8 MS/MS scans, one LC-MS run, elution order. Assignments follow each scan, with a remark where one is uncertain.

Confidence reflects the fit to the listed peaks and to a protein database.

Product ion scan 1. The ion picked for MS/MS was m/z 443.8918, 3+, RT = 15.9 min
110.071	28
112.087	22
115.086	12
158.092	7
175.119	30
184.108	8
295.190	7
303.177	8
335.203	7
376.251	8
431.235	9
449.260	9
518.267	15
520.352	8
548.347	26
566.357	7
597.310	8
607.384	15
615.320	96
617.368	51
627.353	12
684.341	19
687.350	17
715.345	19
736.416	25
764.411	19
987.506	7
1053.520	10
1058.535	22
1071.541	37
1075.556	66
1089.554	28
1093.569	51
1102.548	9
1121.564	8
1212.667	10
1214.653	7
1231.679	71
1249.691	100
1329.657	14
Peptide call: [TMTpro]-SRS[Phospho]PSQQR (99%)
Labelled peaks: 112.087 (Imm-R-NH3), 158.092 (y1-NH3), 175.119 (y1), 303.177 (y2), 431.235 (y3), 518.267 (y4), 520.352 (a2), 548.347 (b2), 597.310 (y5-H2O), 615.320 (y5), 617.368 (b3-H3PO4), 684.341 (y6-H3PO4), 687.350 (a3), 715.345 (b3), 1329.657 (prec)

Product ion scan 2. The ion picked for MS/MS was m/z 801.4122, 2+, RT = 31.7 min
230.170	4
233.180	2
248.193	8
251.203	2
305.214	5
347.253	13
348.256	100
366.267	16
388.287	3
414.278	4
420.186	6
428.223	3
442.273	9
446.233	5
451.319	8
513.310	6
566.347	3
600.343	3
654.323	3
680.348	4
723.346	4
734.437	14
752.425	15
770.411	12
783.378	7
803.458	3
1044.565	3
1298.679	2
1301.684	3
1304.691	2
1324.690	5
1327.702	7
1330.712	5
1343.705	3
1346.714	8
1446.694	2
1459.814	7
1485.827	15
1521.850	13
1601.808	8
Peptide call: [TMTpro]-HASTS[Phospho]PADK[TMTpro] (95%) / [TMTpro]-HAST[Phospho]SPADK[TMTpro] (5%)
Localization is not certain.
Labelled peaks for the leading candidate: 305.214 (intact tag), 414.278 (a1), 442.273 (b1), 451.319 (y1), 513.310 (b2), 566.347 (y2), 600.343 (b3), 734.437 (y4), 752.425 (prec-H3PO4²⁺), 770.411 (b5-H3PO4), 803.458 (y5-H3PO4), 1601.808 (prec)

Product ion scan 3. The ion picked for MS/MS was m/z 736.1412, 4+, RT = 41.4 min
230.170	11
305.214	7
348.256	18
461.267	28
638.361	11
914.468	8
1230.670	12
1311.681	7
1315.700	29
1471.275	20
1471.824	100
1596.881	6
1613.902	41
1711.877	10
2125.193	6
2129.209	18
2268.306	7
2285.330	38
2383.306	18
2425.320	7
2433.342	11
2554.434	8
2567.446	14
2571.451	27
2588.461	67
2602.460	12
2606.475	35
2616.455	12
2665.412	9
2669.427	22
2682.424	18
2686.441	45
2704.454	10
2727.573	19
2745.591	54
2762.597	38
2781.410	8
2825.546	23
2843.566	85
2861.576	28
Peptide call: [TMTpro]-SS[Phospho]PAAK[TMTpro]PGSTPSRPSS[Phospho]AK[TMTpro]R (20%) / [TMTpro]-SS[Phospho]PAAK[TMTpro]PGSTPSRPS[Phospho]SAK[TMTpro]R (10%) / [TMTpro]-SS[Phospho]PAAK[TMTpro]PGSTPS[Phospho]RPSSAK[TMTpro]R (10%) / [TMTpro]-SS[Phospho]PAAK[TMTpro]PGST[Phospho]PSRPSSAK[TMTpro]R (5%) / none of these (55%)
Localization is not certain.
Labelled peaks for the leading candidate: 305.214 (intact tag), 461.267 (b2-H3PO4), 914.468 (y5-H2O), 1230.670 (b6), 1471.275 (prec²⁺), 1613.902 (y13-H3PO4), 1711.877 (y13), 2285.330 (y17-H3PO4), 2383.306 (y17), 2669.427 (b18-H3PO4)

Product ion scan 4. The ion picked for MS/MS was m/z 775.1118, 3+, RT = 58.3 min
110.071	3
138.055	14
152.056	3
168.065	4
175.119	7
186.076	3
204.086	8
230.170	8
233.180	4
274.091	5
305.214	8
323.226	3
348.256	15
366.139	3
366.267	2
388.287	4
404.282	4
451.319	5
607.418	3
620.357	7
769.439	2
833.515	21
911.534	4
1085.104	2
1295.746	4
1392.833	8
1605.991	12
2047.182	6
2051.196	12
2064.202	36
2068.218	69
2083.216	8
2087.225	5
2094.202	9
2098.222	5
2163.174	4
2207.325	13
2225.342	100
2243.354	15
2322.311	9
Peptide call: [TMTpro]-VTDGITK[TMTpro]S[Phospho]PEK[TMTpro]R (80%) / [TMTpro]-VTDGIT[Phospho]K[TMTpro]SPEK[TMTpro]R (5%)
Localization is not certain.
Labelled peaks for the leading candidate: 175.119 (y1), 305.214 (intact tag), 404.282 (b1), 607.418 (y2), 620.357 (b3), 769.439 (prec-NH3³⁺), 833.515 (y4), 911.534 (y11-H3PO4²⁺), 1392.833 (b8-H3PO4), 1605.991 (y9-H3PO4)

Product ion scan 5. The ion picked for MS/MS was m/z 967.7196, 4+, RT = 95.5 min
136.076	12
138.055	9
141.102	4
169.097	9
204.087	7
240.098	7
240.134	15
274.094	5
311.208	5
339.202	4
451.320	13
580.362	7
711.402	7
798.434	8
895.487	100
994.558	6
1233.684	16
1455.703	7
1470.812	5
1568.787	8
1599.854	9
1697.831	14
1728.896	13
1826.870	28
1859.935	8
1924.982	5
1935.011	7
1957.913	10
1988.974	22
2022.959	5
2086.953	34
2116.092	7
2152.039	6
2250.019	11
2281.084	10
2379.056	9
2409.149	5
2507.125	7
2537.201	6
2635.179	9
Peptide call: [TMTpro]-SK[TMTpro]SM[Oxidation]TS[Phospho]ELEEMEYEQQPAAVPSMEK[TMTpro] (35%) / [TMTpro]-SK[TMTpro]S[Phospho]M[Oxidation]TSELEEMEYEQQPAAVPSMEK[TMTpro] (30%) / [TMTpro]-SK[TMTpro]SM[Oxidation]T[Phospho]SELEEMEYEQQPAAVPSMEK[TMTpro] (25%) / [TMTpro]-S[Phospho]K[TMTpro]SM[Oxidation]TSELEEMEYEQQPAAVPSMEK[TMTpro] (10%)
Localization is not certain.
Labelled peaks for the leading candidate: 136.076 (Imm-Y), 141.102 (internal-PA-CO), 169.097 (internal-PA), 240.134 (internal-PAA), 339.202 (internal-PAAV), 451.320 (y1), 580.362 (y2), 711.402 (y3), 798.434 (y4), 895.487 (y5), 994.558 (y6), 1233.684 (y9), 1455.703 (b7), 1470.812 (b8-H3PO4), 1568.787 (b8), 1599.854 (b9-H3PO4), 1697.831 (b9), 1728.896 (b10-H3PO4), 1826.870 (b10), 1859.935 (b11-H3PO4), 1957.913 (b11), 1988.974 (b12-H3PO4), 2022.959 (b12-CH4SO), 2086.953 (b12), 2152.039 (b13-H3PO4), 2250.019 (b13), 2281.084 (b14-H3PO4), 2379.056 (b14), 2409.149 (b15-H3PO4), 2507.125 (b15), 2537.201 (b16-H3PO4), 2635.179 (b16)

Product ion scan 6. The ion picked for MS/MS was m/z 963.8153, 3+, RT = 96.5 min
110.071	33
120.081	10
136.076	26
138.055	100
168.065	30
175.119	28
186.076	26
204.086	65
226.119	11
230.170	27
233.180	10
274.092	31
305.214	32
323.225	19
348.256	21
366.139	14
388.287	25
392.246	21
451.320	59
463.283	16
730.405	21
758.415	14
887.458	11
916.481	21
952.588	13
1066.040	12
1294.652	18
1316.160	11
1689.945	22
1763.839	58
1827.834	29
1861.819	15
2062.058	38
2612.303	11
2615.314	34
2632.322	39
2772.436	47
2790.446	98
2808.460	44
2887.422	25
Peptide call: [TMTpro]-SAPTS[Phospho]PC[Carbamidomethyl]DQELK[TMTpro]ELENNIR (90%)
Labelled peaks: 175.119 (y1), 305.214 (intact tag), 392.246 (b1), 463.283 (b2), 730.405 (b5-H3PO4), 758.415 (y6), 887.458 (y7), 1066.040 (y15-H3PO4²⁺), 1689.945 (y11), 2062.058 (y14)

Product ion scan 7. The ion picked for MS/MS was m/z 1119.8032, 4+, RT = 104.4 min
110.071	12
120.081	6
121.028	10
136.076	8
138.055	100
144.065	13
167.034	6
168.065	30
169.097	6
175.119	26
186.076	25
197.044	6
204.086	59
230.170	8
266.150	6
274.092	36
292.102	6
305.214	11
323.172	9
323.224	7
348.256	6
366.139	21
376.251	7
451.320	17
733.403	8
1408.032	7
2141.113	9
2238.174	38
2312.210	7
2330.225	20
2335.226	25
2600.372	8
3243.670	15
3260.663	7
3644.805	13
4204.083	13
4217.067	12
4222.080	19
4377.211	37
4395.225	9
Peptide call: [TMTpro]-ALEDTADDTGELVEERPPFPAATAPLAQPERGSLGS[Phospho]LDR (20%) / [TMTpro]-ALEDTADDTGELVEERPPFPAATAPLAQPERGS[Phospho]LGSLDR (15%) / [TMTpro]-ALEDT[Phospho]ADDTGELVEERPPFPAATAPLAQPERGSLGSLDR (15%) / [TMTpro]-ALEDTADDTGELVEERPPFPAAT[Phospho]APLAQPERGSLGSLDR (5%) / none of these (45%)
Localization is not certain.
Labelled peaks for the leading candidate: 120.081 (Imm-F), 175.119 (y1), 305.214 (intact tag), 348.256 (a1), 376.251 (b1), 733.403 (b4), 2330.225 (y23-H3PO4), 3243.670 (y31-H3PO4), 4204.083 (b38-H3PO4)

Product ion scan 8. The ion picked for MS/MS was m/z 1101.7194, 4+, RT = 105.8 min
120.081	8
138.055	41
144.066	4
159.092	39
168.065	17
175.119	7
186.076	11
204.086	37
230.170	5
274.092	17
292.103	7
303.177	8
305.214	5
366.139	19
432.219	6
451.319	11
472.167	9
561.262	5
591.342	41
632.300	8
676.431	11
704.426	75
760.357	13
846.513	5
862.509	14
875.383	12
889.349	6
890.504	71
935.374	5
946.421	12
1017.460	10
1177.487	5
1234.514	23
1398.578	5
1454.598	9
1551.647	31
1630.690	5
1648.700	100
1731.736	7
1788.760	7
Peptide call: [TMTpro]-TGQIWPSDGDSTFQGEADSSFGT[Phospho]PPGYGC[Carbamidomethyl]AADQAEEQR (50%) / [TMTpro]-TGQIWPS[Phospho]DGDSTFQGEADSSFGTPPGYGC[Carbamidomethyl]AADQAEEQR (15%) / [TMTpro]-TGQIWPSDGDS[Phospho]TFQGEADSSFGTPPGYGC[Carbamidomethyl]AADQAEEQR (10%) / [TMTpro]-TGQIWPSDGDSTFQGEADS[Phospho]SFGTPPGYGC[Carbamidomethyl]AADQAEEQR (10%) / none of these (15%)
Localization is not certain.
Labelled peaks for the leading candidate: 120.081 (Imm-F), 159.092 (Imm-W), 175.119 (y1), 303.177 (y2), 305.214 (intact tag), 432.219 (y3), 472.167 (internal-PSDGD), 561.262 (y4), 591.342 (b3), 632.300 (y5), 676.431 (a4), 704.426 (b4), 760.357 (y6), 862.509 (a5), 875.383 (y7), 890.504 (b5), 946.421 (y8), 1017.460 (y9), 1177.487 (y10), 1234.514 (y11), 1454.598 (y13), 1551.647 (y14), 1630.690 (y15-H2O), 1648.700 (y15), 1731.736 (y16-H3PO4), 1788.760 (y17-H3PO4)

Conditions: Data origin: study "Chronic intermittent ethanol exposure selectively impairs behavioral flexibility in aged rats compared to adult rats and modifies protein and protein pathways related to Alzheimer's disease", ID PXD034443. Sample origin: Rattus norvegicus. Experimental condition: material: hippocampus; time: aged (70 weeks old at start); extract: phosphopeptide enrichment; tmt mix: ethanol gavage and water gavage rats; fraction: 5. The protein sample was treated with trypsin for digestion. Mass spectrometer: Q Exactive HF.